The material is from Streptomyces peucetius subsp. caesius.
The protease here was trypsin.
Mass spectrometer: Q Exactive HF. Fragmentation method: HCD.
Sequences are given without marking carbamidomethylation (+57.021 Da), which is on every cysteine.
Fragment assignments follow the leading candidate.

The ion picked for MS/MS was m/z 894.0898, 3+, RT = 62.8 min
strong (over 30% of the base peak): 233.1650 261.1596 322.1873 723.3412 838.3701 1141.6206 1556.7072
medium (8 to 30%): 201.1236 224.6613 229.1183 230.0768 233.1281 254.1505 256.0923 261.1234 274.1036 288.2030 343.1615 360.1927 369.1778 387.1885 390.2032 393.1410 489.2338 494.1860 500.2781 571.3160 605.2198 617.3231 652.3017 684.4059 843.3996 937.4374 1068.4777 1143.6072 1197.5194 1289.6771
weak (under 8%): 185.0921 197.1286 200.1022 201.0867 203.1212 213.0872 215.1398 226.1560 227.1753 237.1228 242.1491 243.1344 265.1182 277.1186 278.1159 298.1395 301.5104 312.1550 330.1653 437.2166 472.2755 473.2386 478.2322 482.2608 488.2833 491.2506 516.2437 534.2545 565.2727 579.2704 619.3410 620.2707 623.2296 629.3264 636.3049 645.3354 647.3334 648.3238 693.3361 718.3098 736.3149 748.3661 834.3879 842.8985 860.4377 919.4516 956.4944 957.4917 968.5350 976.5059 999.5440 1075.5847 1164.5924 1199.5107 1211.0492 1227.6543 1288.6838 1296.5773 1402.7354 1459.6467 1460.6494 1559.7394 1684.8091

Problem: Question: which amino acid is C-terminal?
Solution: Arginine, i.e. R.

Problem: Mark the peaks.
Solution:
322.1873: y2
437.2166: y3
565.2727: y4
652.3017: y5
723.3412: y6
838.3701: y7
937.4374: y8
1068.4777: y9
1197.5194: y10
1296.5773: y11
1459.6467: y12
1556.7072: y13
1684.8091: y14
842.8985: y14(2+)
261.1596: b2
390.2032: b3
491.2506: b4
834.3879: y14-NH3(2+)
473.2386: b4-H2O
636.3049: b5-H2O
233.1650: a2
201.1236: DI-CO internal
215.1398: IE-CO internal
226.1560: KP internal
229.1183: DI internal
230.0768: ND internal
233.1281: PY-CO internal
237.1228: TY-CO internal
243.1344: IE internal
256.0923: DAS-H2O internal
261.1234: PY internal
265.1182: TY internal
274.1036: DAS internal
278.1159: YN internal
343.1615: NDI internal
360.1927: PYV internal
393.1410: YND internal
488.2833: KPYV internal
489.2338: PYVE internal
494.1860: TYND internal
620.2707: PYVEM internal
843.3996: y14(2+) isotope
1460.6494: y12 isotope

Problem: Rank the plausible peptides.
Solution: FIETYNDIKPYVEMVDASQDFR
Certainty: 0.99

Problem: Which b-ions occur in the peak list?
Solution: b2, b3 and b4.

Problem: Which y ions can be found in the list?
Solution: y2, y3, y4, y5, y6, y7, y8, y9, y10, y11, y12, y13 and y14.

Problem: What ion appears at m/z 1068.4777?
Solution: m/z 1068.4777 is identified as y9, representing the last 9 residues (MVDASQDFR), charge 1+.